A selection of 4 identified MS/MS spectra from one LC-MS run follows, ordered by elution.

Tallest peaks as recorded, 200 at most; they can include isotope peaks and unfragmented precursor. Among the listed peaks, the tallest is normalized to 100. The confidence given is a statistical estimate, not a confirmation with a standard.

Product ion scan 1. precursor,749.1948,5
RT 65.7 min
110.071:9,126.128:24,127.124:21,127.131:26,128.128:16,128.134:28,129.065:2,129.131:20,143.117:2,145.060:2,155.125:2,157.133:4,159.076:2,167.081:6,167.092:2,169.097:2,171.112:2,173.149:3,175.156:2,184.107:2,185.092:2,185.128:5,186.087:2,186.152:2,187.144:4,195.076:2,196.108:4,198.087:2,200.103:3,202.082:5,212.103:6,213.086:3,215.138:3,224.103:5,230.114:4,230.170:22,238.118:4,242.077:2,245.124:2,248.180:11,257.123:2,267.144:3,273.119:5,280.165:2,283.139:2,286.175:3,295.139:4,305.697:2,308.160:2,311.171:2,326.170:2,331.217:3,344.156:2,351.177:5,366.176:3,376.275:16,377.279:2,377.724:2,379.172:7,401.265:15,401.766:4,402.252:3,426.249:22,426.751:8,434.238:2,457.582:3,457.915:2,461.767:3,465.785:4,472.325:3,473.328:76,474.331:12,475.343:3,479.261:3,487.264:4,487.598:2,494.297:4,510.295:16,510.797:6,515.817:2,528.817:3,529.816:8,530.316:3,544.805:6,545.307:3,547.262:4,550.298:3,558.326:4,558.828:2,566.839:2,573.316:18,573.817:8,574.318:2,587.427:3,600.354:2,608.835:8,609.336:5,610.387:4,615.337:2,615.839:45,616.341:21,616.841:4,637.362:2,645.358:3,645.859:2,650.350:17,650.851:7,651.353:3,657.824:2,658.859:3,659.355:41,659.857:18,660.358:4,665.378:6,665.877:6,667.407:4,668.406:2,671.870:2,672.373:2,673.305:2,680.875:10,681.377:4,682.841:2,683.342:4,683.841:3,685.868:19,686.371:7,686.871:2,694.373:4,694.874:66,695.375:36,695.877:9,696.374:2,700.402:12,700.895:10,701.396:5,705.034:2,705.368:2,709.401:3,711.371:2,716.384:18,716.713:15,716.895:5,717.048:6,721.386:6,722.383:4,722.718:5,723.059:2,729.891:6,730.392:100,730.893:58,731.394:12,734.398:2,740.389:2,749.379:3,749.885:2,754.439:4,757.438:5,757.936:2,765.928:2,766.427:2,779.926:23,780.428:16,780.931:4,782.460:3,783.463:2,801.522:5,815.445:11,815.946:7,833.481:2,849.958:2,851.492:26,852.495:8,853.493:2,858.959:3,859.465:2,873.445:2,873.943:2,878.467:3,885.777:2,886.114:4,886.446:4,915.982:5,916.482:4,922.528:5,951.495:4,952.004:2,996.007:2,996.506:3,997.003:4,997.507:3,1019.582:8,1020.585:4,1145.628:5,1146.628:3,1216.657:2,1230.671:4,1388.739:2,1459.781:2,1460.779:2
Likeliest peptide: (tmt)-K(tmt)VDEGAGDSAAVASGGAQTLALAGS(ph)PAPSGHPK(tmt) [near certain]
Calculated mass: 3740.9343 Da; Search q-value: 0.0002; Residues the ladder does not order: V2-D3, Q18-L22, A23-S25
Ion assignments: imm H (110.07); reporter ion (126.13); reporter ion (127.12); reporter ion (127.13); reporter ion (128.13); reporter ion (128.13); internal GA (129.07); reporter ion (129.13); internal AV-CO (143.12); internal SG (145.06); internal LA-CO (157.13); internal SA (159.08); internal PS-H2O (167.08); internal PA (169.10); internal AV (171.11); internal PS (185.09); internal LA (185.13); internal GAG (186.09); internal TL-CO (187.14); internal AQ (200.10); internal SGG (202.08); internal QT-H2O (212.10); internal TL (215.14); internal QT (230.11); tag ion (230.17); internal GAQ (257.12); internal ASGG (273.12); internal TLA (286.18); y_3++ (305.70); y_1 (376.28); y_1 iso1 (377.28); y_5++ (377.72); internal PSGH (379.17); b_3++ (401.27); b_3++ iso1 (401.77); y_6++ (426.25); y_6++ iso1 (426.75); y_7++ (461.77); b_4++ (465.79); y_2 (473.33); y_2 iso1 (474.33); b_5++ (494.30); y_8++ (510.30); y_8++ iso1 (510.80); b_6++ (529.82); b_6++ iso1 (530.32); y_9-H3PO4++ (544.81); y_9-H3PO4++ iso1 (545.31); internal PAPSGH (547.26); b_7++ (558.33); b_7++ iso1 (558.83); y_10-H3PO4++ (573.32); y_10-H3PO4++ iso1 (573.82); y_10-H3PO4++ iso2 (574.32); b_1 (587.43); y_11-H3PO4++ (608.84); y_11-H3PO4++ iso1 (609.34); y_3 (610.39); b_8++ (615.84); b_8++ iso1 (616.34); b_8++ iso2 (616.84); b_9-H2O++ (650.35); b_9-H2O++ iso1 (650.85); b_9-H2O++ iso2 (651.35); y_11++ (657.82); b_9++ (659.36); b_9++ iso1 (659.86); b_9++ iso2 (660.36); y_12-H3PO4++ (665.38); y_12-H3PO4++ iso1 (665.88); y_4 (667.41); y_4 iso1 (668.41); b_10-H2O++ (685.87); b_10-H2O++ iso1 (686.37); b_10-H2O++ iso2 (686.87); b_10++ (694.87); b_10++ iso1 (695.38); b_10++ iso2 (695.88); b_10++ iso3 (696.37); y_13-H3PO4++ (700.90); y_13-H3PO4++ iso1 (701.40); b_11-H2O++ (721.39); b_11++ (730.39); b_11++ iso1 (730.89); b_11++ iso2 (731.39); y_5 (754.44); y_14-H3PO4++ (757.44); y_14-H3PO4++ iso1 (757.94); b_12++ (779.93); b_12++ iso1 (780.43); b_12++ iso2 (780.93); b_3 (801.52); b_13++ (815.45); b_13++ iso1 (815.95); y_6-H2O (833.48); b_14-H2O++ (849.96); y_6 (851.49); y_6 iso1 (852.50); y_6 iso2 (853.49); b_14++ (858.96); b_14++ iso1 (859.47); b_15-H2O++ (878.47); b_16++ (915.98); b_16++ iso1 (916.48); y_7 (922.53); b_17++ (951.50); b_17++ iso1 (952.00); y_8 (1019.58); y_8 iso1 (1020.59); y_10-H3PO4 (1145.63); y_10-H3PO4 iso1 (1146.63); y_11-H3PO4 (1216.66); b_8 (1230.67); b_10 (1388.74); b_11 (1459.78); b_11 iso1 (1460.78)

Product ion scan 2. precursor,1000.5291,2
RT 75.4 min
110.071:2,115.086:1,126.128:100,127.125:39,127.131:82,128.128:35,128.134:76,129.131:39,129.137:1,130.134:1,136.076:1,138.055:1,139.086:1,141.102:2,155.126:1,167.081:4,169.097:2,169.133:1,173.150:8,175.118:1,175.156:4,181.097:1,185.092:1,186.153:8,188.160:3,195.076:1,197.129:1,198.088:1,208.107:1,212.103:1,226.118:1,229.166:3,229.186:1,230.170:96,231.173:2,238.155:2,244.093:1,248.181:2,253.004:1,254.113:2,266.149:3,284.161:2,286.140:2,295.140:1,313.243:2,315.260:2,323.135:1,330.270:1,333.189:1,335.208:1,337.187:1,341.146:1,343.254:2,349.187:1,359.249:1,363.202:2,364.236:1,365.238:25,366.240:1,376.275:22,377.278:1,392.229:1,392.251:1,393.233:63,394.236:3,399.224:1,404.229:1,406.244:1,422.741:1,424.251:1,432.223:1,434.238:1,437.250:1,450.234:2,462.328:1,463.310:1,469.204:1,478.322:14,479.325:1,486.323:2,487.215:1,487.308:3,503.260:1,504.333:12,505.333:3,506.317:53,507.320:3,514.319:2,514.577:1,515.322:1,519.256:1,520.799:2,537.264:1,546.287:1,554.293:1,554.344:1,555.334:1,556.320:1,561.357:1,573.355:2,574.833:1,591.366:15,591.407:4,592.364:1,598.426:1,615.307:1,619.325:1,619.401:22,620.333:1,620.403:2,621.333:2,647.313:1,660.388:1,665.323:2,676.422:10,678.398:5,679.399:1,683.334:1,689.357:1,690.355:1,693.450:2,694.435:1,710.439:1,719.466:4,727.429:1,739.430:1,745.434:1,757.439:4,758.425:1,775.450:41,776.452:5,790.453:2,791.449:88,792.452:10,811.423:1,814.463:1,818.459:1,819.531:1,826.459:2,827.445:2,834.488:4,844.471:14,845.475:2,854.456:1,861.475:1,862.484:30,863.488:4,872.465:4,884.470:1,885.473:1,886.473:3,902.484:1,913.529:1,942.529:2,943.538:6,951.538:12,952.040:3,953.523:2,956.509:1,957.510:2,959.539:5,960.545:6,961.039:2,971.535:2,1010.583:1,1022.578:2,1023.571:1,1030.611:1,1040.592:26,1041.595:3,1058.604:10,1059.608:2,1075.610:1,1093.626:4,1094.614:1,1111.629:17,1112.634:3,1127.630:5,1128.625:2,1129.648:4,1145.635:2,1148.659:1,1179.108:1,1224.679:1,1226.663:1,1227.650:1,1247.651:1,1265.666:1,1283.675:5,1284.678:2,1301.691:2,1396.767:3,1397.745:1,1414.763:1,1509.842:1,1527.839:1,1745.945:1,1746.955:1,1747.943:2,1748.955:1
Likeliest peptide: (tmt)-YLLGDAPVS(ph)PSSQK(tmt) [near certain]
Calculated mass: 1999.0433 Da; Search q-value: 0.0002; Residues the ladder does not order: none
Ion assignments: reporter ion (126.13); reporter ion (127.13); reporter ion (127.13); reporter ion (128.13); reporter ion (128.13); reporter ion (129.13); reporter ion (129.14); reporter ion (130.13); imm Y (136.08); internal AP-CO (141.10); internal PS-H2O (167.08); internal AP (169.10); internal PV-CO (169.13); internal PS (185.09); internal PV (197.13); tag ion (230.17); tag ion iso1 (231.17); internal GDA (244.09); internal LGD (286.14); internal GDAP (341.15); y_1-NH3 (359.25); a_1 (365.24); a_1 iso1 (366.24); y_1 (376.28); y_1 iso1 (377.28); b_1 (393.23); b_1 iso1 (394.24); internal LLGD (399.22); a_2 (478.32); a_2 iso1 (479.33); y_2-H2O (486.32); y_2-NH3 (487.31); y_2 (504.33); y_2 iso1 (505.33); b_2 (506.32); b_2 iso1 (507.32); y_8-H3PO4++ (520.80); y_9-H3PO4++ (556.32); y_3-H2O (573.36); y_3 (591.37); a_3 (591.41); y_3 iso1 (592.36); b_3 (619.40); b_3 iso1 (620.40); y_4-H2O (660.39); b_4 (676.42); y_4 (678.40); y_4 iso1 (679.40); y_5-H2O (757.44); y_5-NH3 (758.43); y_5 (775.45); y_5 iso1 (776.45); b_5 (791.45); b_5 iso1 (792.45); a_6 (834.49); b_6-H2O (844.47); b_6-H2O iso1 (845.48); b_6 (862.48); b_6 iso1 (863.49); y_7-H3PO4 (943.54); prec-H3PO4++ (951.54); prec-H3PO4++ iso1 (952.04); b_7 (959.54); a_8 (1030.61); b_8-H2O (1040.59); b_8-H2O iso1 (1041.60); b_8 (1058.60); b_8 iso1 (1059.61); y_9-H3PO4 (1111.63); y_9-H3PO4 iso1 (1112.63); b_9-H3PO4 (1127.63); b_9-H3PO4 iso1 (1128.63); b_10-H3PO4 (1224.68); y_10-H3PO4 (1226.66); y_11-H3PO4 (1283.68); y_11-H3PO4 iso1 (1284.68); y_12-H3PO4 (1396.77); y_13-H3PO4 (1509.84)

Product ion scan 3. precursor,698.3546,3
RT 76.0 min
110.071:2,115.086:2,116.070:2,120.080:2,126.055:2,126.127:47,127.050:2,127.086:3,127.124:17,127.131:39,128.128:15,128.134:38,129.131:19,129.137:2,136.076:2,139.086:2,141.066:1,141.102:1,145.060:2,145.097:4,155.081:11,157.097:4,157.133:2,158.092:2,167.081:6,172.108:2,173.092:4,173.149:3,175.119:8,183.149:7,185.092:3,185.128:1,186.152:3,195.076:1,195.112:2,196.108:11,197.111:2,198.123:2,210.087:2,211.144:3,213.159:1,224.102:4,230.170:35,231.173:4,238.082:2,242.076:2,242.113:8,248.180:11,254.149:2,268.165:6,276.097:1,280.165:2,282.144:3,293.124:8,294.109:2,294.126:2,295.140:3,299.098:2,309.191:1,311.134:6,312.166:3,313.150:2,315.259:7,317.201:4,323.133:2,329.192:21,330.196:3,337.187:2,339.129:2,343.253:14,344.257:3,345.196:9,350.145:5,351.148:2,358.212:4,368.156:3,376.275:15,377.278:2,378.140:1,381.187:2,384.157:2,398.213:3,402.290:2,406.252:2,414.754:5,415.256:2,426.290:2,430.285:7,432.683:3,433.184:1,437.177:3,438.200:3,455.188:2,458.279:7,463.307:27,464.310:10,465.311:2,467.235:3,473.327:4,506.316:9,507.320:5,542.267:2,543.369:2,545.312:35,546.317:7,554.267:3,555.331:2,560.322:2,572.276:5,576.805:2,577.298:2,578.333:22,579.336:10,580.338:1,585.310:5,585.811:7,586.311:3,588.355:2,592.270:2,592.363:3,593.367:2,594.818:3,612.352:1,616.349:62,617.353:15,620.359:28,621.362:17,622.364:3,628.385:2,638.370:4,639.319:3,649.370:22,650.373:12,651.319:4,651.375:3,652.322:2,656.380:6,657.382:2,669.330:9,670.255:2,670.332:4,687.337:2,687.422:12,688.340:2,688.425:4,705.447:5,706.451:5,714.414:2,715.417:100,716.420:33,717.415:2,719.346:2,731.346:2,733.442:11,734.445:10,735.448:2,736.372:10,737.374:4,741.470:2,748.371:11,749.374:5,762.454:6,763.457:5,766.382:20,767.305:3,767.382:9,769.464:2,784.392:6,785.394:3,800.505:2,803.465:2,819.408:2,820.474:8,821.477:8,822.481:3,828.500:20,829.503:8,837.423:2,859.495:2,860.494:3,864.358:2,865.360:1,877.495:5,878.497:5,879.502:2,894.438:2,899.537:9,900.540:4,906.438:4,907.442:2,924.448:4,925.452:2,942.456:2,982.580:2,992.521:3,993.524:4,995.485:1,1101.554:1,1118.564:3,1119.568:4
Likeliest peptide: (tmt)-SIDAVIATASAPPSSS(ph)PGR [very likely] or (tmt)-SIDAVIATASAPPSS(ph)SPGR [long shot]
Calculated mass: 2092.0405 Da; Residues the ladder does not order: T8-A11, S14-S16, P17-G18
Ion assignments (best match): reporter ion (126.13); reporter ion (127.12); reporter ion (127.13); reporter ion (128.13); reporter ion (128.13); reporter ion (129.13); reporter ion (129.14); y_1-NH3 (158.09); y_1 (175.12); tag ion (230.17); tag ion iso1 (231.17); internal PPS (282.14); y_3-NH3 (312.17); b_1 (317.20); y_3 (329.19); y_3 iso1 (330.20); y_7++ (384.16); y_4-H3PO4 (398.21); a_2 (402.29); b_2 (430.29); y_8++ (432.68); y_8++ iso1 (433.18); b_3 (545.31); b_3 iso1 (546.32); y_6-H3PO4 (572.28); a_4 (588.36); b_4 (616.35); b_4 iso1 (617.35); y_7-H3PO4 (669.33); y_6 (670.26); y_7-H3PO4 iso1 (670.33); a_5 (687.42); a_5 iso1 (688.43); b_5 (715.42); b_5 iso1 (716.42); y_8-H3PO4 (766.38); y_7 (767.31); y_8-H3PO4 iso1 (767.38); a_6 (800.51); b_6 (828.50); b_6 iso1 (829.50); y_9-H3PO4 (837.42); y_8 (864.36); y_8 iso1 (865.36); b_7 (899.54); b_7 iso1 (900.54); y_10-H3PO4 (924.45); y_10-H3PO4 iso1 (925.45); b_8-H2O (982.58); y_11-H3PO4 (995.49)

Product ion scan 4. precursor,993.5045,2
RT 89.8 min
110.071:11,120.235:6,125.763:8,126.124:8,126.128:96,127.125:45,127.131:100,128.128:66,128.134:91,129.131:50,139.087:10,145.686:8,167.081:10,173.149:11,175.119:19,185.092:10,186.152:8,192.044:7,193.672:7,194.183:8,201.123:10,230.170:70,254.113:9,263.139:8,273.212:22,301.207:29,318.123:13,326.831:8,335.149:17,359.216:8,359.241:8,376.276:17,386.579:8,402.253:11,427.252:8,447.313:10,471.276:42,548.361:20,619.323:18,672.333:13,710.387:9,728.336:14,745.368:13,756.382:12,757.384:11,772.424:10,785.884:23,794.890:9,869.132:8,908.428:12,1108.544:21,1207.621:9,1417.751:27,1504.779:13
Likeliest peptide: (tmt)-ATS(ph)PLVSLYPALEC(cam)R [near certain]
Calculated mass: 1984.9896 Da; Residues the ladder does not order: P4-L5, S7-L8, P10-E13
Ion assignments: reporter ion (126.12); reporter ion (126.13); reporter ion (127.13); reporter ion (127.13); reporter ion (128.13); reporter ion (128.13); reporter ion (129.13); y_1 (175.12); internal SL (201.12); tag ion (230.17); a_1 (273.21); b_1 (301.21); y_2-NH3 (318.12); y_2 (335.15); b_2 (402.25); b_3-H3PO4 (471.28); y_6-NH3 (728.34); y_6 (745.37); y_7 (908.43); y_9 (1108.54); y_10 (1207.62); y_12 (1417.75)

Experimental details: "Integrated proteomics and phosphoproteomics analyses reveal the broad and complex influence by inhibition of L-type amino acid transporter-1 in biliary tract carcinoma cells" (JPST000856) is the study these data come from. The sample was prepared from Homo sapiens. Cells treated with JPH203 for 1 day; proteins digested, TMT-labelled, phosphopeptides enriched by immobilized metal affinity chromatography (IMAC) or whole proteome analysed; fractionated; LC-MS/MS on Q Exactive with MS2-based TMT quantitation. Sample conditions: strain: HuCCT1; material: biliary tract cancer cells; extract: IMAC phosphopeptide enrichment. The proteins were cleaved with trypsin. MS used: Q Exactive.